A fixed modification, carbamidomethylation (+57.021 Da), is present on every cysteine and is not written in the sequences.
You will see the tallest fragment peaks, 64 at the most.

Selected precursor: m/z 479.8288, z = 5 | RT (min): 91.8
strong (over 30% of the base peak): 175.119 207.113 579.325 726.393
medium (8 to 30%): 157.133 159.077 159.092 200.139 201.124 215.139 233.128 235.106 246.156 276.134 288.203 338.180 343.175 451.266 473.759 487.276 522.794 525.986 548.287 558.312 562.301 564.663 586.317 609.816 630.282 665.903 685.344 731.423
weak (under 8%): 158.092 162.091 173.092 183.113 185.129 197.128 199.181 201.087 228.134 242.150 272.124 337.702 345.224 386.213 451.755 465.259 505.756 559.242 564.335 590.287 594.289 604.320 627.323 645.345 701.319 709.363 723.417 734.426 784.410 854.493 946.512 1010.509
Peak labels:
175.12 y(1) +R
548.29 y(4) +ELM
685.34 y(5) +H
343.18 y(5)^2
784.41 y(6) +V
1010.51 y(8) +PE
505.76 y(8)^2
594.29 y(14)^3
158.09 y(1)-NH3
215.14 a(2)
159.09 immonium W
Likeliest peptide: IEDAWDEHFKNPEVHELMR (confidence 90%)
PTMs: none; Elemental formula: C106H155N29O33S; Calculated monoisotopic mass: 2394.1063 Da; Error: +0.6 ppm; Explained intensity: 15%; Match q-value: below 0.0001; Protein's organism: Ruegeria pomeroyi; Order not shown by the fragments: I1-W5, D6-N11, P12-E13, E16-M18

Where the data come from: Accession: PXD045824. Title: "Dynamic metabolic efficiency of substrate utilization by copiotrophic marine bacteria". The study's record names Alteromonas macleodii and Ruegeria pomeroyi DSS-3. Proteins were digested with trypsin. MS used: Orbitrap Fusion.